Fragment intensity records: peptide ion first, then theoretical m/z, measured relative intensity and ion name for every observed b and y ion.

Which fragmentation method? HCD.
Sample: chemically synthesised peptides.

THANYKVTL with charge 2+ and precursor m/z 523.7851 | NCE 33
132.102   0.126 y1,
233.150   0.579 y2,
239.114   1.000 b2,
310.151   0.217 b3,
358.180   0.058 b6^2,
407.714   0.224 b7^2,
424.194   0.177 b4,
458.238   0.094 b8^2,
460.313   0.062 y4,
473.261   0.192 y8^2,
587.257   0.361 b5,
623.376   0.047 y5,
715.352   0.219 b6,
737.419   0.042 y6,
808.456   0.180 y7,
814.421   0.129 b7

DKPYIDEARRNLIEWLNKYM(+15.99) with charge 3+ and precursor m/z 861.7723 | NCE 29
166.053   0.555 y1,
244.129   0.185 b2,
329.117   0.553 y2,
457.212   0.105 y3,
622.823   0.041 b10^2,
732.356   0.107 b6,
736.386   0.040 b12^2,
857.450   0.177 b14^2,
861.959   1.000 y13^2,
870.418   0.077 y6,
926.480   0.198 y14^2,
950.489   0.049 b15^2,
1007.031   0.290 b16^2,
1064.053   0.235 b17^2,
1128.100   0.523 b18^2,
1170.594   0.794 y18^2,
1209.632   0.086 b19^2

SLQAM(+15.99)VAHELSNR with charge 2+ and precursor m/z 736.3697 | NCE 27
175.119   0.114 y1,
201.123   0.186 b2,
289.162   0.100 y2,
329.182   0.331 b3,
376.194   0.328 y3,
400.219   0.266 b4,
463.246   0.026 y8^2,
489.278   0.297 y4,
536.764   0.132 y9^2,
547.254   0.176 b5,
572.282   0.492 y10^2,
618.321   0.539 y5,
636.312   0.963 y11^2,
646.323   0.178 b6,
692.854   0.107 y12^2,
717.360   0.127 b7,
755.379   0.827 y6,
826.417   1.000 y7,
854.419   0.179 b8,
925.485   0.445 y8,
983.461   0.157 b9,
1072.520   0.319 y9,
1096.546   0.158 b10,
1143.557   0.426 y10,
1183.578   0.051 b11,
1271.616   0.084 y11,
1297.620   0.046 b12

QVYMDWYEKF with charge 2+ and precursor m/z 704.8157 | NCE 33
166.086   0.429 y1,
228.134   0.515 b2,
294.181   1.000 y2,
391.198   0.227 b3,
423.224   0.298 y3,
586.287   0.458 y4,
772.366   0.429 y5,
887.393   0.407 y6,
1018.434   0.227 y7,
1181.497   0.393 y8

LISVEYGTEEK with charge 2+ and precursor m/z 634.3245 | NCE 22
147.113   0.013 y1,
227.175   0.570 b2,
276.155   0.020 y2,
314.207   0.113 b3,
405.198   0.013 y3,
413.276   0.023 b4,
428.190   0.006 y7^2,
477.724   0.005 y8^2,
506.246   0.019 y4,
521.240   0.061 y9^2,
542.318   0.037 b5,
563.267   0.098 y5,
577.782   0.036 y10^2,
705.382   0.016 b6,
726.330   0.143 y6,
762.403   0.004 b7,
855.373   0.210 y7,
863.451   0.003 b8,
954.441   0.101 y8,
992.494   0.003 b9,
1041.474   1.000 y9,
1121.536   0.005 b10,
1154.558   0.030 y10

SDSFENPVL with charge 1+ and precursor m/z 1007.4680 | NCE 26
203.066   0.014 b2,
231.170   0.045 y2,
290.098   0.095 b3,
328.223   1.000 y3,
437.167   0.102 b4,
442.266   0.512 y4,
566.209   0.297 b5,
571.309   0.046 y5,
680.252   0.649 b6,
718.377   0.017 y6,
777.305   0.226 b7,
805.409   0.033 y7,
876.373   0.389 b8

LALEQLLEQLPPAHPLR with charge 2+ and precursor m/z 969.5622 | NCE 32
175.119   0.035 y1,
185.128   0.055 b2,
288.203   0.004 y2,
298.213   0.052 b3,
385.256   0.184 y3,
427.255   0.050 b4,
522.315   0.105 y4,
555.314   0.116 b5,
593.352   0.012 y5,
668.398   0.147 b6,
690.405   0.082 y6,
692.409   0.005 y12^2,
756.438   0.009 y13^2,
781.482   0.068 b7,
787.457   1.000 y7,
820.960   0.005 y14^2,
877.502   0.011 y15^2,
900.541   0.166 y8,
910.524   0.063 b8,
913.020   0.004 y16^2,
1028.600   0.164 y9,
1038.583   0.073 b9,
1151.667   0.041 b10,
1157.643   0.242 y10,
1270.727   0.228 y11,
1383.811   0.095 y12,
1511.869   0.043 y13,
1553.869   0.011 b14,
1640.912   0.017 y14,
1753.996   0.004 y15,
1764.005   0.005 b16

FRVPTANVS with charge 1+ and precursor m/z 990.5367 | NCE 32
304.177   1.000 b2,
403.245   0.576 b3,
588.299   0.962 y6,
687.367   0.318 y7,
786.426   0.520 b7,
885.494   0.708 b8